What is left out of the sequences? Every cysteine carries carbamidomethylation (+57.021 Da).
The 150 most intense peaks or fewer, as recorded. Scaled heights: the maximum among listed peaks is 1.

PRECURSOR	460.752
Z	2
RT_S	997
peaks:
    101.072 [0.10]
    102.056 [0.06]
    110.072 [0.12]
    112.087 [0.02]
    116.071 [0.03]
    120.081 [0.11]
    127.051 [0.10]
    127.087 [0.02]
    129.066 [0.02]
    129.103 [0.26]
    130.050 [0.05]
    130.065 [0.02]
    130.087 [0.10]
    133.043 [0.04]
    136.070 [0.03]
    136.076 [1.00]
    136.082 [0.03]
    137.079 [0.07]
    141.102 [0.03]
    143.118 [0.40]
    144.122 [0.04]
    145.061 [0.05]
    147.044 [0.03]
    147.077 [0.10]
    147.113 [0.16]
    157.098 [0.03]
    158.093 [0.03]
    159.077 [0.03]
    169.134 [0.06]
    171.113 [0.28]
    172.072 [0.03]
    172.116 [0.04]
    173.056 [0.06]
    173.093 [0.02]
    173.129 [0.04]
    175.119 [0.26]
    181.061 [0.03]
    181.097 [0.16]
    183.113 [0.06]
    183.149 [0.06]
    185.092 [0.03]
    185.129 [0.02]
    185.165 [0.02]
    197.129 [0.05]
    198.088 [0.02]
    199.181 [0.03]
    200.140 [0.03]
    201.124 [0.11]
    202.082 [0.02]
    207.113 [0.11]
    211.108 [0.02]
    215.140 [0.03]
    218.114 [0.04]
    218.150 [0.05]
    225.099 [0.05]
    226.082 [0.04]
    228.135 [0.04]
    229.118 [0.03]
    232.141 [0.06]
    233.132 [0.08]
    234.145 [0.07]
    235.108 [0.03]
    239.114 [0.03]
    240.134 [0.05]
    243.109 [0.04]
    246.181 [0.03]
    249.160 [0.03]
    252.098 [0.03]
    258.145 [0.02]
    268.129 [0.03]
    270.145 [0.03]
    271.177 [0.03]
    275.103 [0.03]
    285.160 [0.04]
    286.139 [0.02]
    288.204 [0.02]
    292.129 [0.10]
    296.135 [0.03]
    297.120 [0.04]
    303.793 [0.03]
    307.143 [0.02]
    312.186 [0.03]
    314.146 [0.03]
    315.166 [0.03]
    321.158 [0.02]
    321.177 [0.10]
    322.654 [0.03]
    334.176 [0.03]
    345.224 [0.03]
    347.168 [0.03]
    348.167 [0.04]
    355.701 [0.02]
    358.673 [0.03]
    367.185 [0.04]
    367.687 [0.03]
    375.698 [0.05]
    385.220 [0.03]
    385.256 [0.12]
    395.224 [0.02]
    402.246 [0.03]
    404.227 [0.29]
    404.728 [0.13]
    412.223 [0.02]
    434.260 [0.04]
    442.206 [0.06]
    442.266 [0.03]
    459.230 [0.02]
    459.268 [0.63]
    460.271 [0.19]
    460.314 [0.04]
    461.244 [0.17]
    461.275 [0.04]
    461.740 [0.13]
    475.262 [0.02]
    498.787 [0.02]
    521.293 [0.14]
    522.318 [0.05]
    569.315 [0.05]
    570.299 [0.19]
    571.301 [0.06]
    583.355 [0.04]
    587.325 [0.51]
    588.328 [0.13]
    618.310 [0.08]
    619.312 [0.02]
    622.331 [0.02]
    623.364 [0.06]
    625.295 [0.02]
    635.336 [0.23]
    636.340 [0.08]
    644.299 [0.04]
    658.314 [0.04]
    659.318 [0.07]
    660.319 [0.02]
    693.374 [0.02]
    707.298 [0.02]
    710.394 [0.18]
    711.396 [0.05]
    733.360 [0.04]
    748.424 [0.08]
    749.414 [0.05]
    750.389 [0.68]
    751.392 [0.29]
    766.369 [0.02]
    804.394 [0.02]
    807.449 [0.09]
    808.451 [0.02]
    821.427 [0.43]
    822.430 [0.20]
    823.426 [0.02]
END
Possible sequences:
  VAYQGNIR 0.65
  VAYQGNLR 0.30
Neutral mass: 919.489 Da
Annotated peaks, taking the likeliest candidate:
| m/z | ion |
|---|---|
| 136.076 | Y immonium |
| 750.389 | y6 |
| 587.325 | y5 |
| 821.427 | y7 |
| 143.118 | a2 |
| 751.392 | y6 isotope |
| 171.113 | b2 |
| 175.119 | y1 |
| 822.430 | y7 isotope |
| 570.299 | y5-NH3 |
| 588.328 | y5 isotope |
| 207.113 | internal-AY-CO |
| 292.129 | internal-YQ |
| 101.072 | Q immonium |
| 137.079 | Y immonium isotope |
| 571.301 | y5-NH3 isotope |
| 375.698 | y6^2 |
| 733.360 | y6-NH3 |
| 228.135 | internal-NI |
| 367.185 | y6-NH3^2 |
| 144.122 | a2 isotope |
| 172.116 | b2 isotope |
| 235.108 | internal-AY |
| 334.176 | b3 |
| 172.072 | internal-GN |
| 385.220 | y3-NH3 |
| 158.093 | y1-NH3 |
| 271.177 | y2-NH3 |
| 200.140 | internal-NI-CO |
| 402.246 | y3 |
| 367.687 | y6-NH3^2 isotope |
| 288.204 | y2 |
| 112.087 | R-NH3 immonium |
| 823.426 | y7 2nd isotope |
| 804.394 | y7-NH3 |
Another precursor seems to contribute: GDLNSLSSK, charge 2, m/z 460.74; its peaks: y1 147.113, b2 173.056, y2 234.145, b3 286.139, y3 321.177, y4 434.260, y5 521.293, y6 635.336, y7 748.424

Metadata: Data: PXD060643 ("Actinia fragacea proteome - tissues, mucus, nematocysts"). Species: Actinia fragacea. Conditions of this sample: extract: SDT buffer protein extract, trypsin digest. The enzyme used for digestion was trypsin. Fragmentation: HCD; instrument: Q Exactive HF.